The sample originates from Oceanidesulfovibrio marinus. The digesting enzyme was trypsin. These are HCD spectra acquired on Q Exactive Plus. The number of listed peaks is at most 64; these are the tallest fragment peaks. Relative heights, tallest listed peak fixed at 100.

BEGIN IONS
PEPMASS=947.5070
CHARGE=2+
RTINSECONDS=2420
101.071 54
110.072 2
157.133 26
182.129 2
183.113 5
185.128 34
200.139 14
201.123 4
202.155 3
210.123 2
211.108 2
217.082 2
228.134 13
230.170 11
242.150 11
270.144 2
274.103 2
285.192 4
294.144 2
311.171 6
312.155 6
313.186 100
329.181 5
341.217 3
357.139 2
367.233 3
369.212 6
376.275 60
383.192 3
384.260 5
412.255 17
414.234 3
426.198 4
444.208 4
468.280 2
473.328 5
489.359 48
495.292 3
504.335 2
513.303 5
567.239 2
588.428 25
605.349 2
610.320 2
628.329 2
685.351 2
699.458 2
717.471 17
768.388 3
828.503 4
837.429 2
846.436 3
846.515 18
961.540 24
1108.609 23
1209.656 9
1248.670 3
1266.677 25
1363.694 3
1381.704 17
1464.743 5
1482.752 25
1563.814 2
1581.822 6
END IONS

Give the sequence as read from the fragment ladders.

Converting the precursor at m/z 947.5070 (2+) to neutral mass gives 1892.999 Da.

y-ion series, C-terminus onward, starting at 19.018 (water plus a proton):
y1 376.275: +357.257 = K(+229.16)
y2 489.359: +113.084 = L/I
y3 588.428: +99.069 = V
y4 717.471: +129.043 = E
y5 846.515: +129.044 = E
y6 961.540: +115.025 = D
y7 1108.609: +147.069 = F
y8 1209.656: +101.047 = T
y9 1266.677: +57.021 = G
y10 1381.704: +115.027 = D
y11 1482.752: +101.048 = T
y12 1581.822: +99.070 = V
Final y -> MH+: 312.18 = a mass that would fit R + R

The b ladder begins at 1.007 (a proton) and is read from the N-terminus:
b2 185.128: +184.121 = tentatively A + L/I, order unknown
b3 313.186: +128.058 = Q
b4 412.255: +99.069 = V
b5 513.303: +101.048 = T
b6 628.329: +115.026 = D
b7 685.351: +57.022 = G

That gives [184.121 Da]QVTDGTFDEEVLK(+229.16); these steps do not settle the rest. Each L may be isoleucine.

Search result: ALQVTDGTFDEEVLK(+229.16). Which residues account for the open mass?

- AL: calculated 184.121, observed 184.121
The whole peptide comes to 1892.993 Da, against 1892.999 measured.

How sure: high, 99%
Assignments: 101.071 (Imm-Q) | 157.133 (a2) | 183.113 (internal-VT-H2O) | 185.128 (b2) | 200.139 (internal-QV-CO) | 201.123 (internal-VT) | 217.082 (internal-TD) | 228.134 (internal-QV) | 230.170 (intact tag) | 242.150 (internal-LQ) | 274.103 (internal-TDG) | 285.192 (a3) | 311.171 (internal-QVT-H2O) | 313.186 (b3) | 329.181 (internal-QVT) | 341.217 (internal-LQV) | 376.275 (y1) | 384.260 (a4) | 412.255 (b4) | 444.208 (internal-QVTD) | 489.359 (y2) | 495.292 (b5-H2O) | 513.303 (b5) | 588.428 (y3) | 610.320 (b6-H2O) | 628.329 (b6) | 685.351 (b7) | 699.458 (y4-H2O) | 717.471 (y4) | 768.388 (b8-H2O) | 828.503 (y5-H2O) | 846.436 (y13-H2O^2) | 846.515 (y5) | 961.540 (y6) | 1108.609 (y7) | 1209.656 (y8) | 1248.670 (y9-H2O) | 1266.677 (y9) | 1363.694 (y10-H2O) | 1381.704 (y10) | 1464.743 (y11-H2O) | 1482.752 (y11) | 1563.814 (y12-H2O) | 1581.822 (y12)